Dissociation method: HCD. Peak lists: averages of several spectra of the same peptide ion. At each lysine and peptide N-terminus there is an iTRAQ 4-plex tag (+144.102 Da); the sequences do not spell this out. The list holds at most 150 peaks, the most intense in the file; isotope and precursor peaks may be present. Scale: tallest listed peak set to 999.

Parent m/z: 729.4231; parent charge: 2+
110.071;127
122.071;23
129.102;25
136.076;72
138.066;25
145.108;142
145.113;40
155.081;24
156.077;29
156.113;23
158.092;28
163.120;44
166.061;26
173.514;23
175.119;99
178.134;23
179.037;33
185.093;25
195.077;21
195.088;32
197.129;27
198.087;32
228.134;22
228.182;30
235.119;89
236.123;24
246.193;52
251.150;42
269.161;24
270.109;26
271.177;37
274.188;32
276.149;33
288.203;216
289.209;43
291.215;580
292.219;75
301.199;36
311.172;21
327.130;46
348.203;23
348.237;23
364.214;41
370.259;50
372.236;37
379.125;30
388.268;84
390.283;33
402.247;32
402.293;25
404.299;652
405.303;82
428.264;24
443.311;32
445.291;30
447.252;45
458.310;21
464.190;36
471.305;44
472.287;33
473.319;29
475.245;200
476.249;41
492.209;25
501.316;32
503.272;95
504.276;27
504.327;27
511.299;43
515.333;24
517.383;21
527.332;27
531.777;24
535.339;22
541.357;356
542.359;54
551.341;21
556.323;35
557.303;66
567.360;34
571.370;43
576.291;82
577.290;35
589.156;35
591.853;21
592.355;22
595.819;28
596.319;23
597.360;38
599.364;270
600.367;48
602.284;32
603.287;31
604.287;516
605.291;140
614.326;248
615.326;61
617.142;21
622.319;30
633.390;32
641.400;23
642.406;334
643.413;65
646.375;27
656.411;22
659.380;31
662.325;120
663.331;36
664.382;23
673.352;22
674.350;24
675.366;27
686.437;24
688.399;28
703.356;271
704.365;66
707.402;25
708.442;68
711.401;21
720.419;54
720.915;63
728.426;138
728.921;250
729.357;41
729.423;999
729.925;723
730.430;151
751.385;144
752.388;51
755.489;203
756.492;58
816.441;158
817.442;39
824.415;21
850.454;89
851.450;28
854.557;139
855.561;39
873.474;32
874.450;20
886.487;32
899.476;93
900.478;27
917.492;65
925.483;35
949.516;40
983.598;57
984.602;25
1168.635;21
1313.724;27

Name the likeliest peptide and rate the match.
#1 MAQEVLTHLK, confident, 99%

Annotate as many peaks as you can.
291.215 [y1] | 404.299 [y2] | 541.357 [y3] | 642.406 [y4] | 755.489 [y5] | 854.557 [y6] | 983.598 [y7] | 591.853 [y9++] | 276.149 [b1] | 475.245 [b3] | 604.287 [b4] | 703.356 [b5] | 816.441 [b6] | 917.492 [b7] | 274.188 [y1-NH3] | 899.476 [b7-H2O] | 447.252 [a3] | 576.291 [a4] | 675.366 [a5] | 720.419 [precursor-H2O++] | 720.915 [precursor-NH3++] | 729.423 [precursor++] | 251.150 [internal HL] | 110.071 [Imm-H] | 145.108 [intact tag] | 292.219 [y1 isotope] | 405.303 [y2 isotope] | 476.249 [b3 isotope] | 542.359 [y3 isotope] | 577.290 [a4 isotope] | 592.355 [y9++ isotope] | 605.291 [b4 isotope] | 643.413 [y4 isotope] | 704.365 [b5 isotope] | 729.925 [precursor++ isotope] | 730.430 [precursor++ 2nd isotope] | 756.492 [y5 isotope] | 817.442 [b6 isotope] | 855.561 [y6 isotope] | 900.478 [b7-H2O isotope] | 984.602 [y7 isotope]

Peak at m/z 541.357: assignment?
At m/z 541.357: y3, corresponding to the last 3 residues (HLK), charge 1+.

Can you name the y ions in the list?
y1, y2, y3, y4, y5, y6, y7 and y9.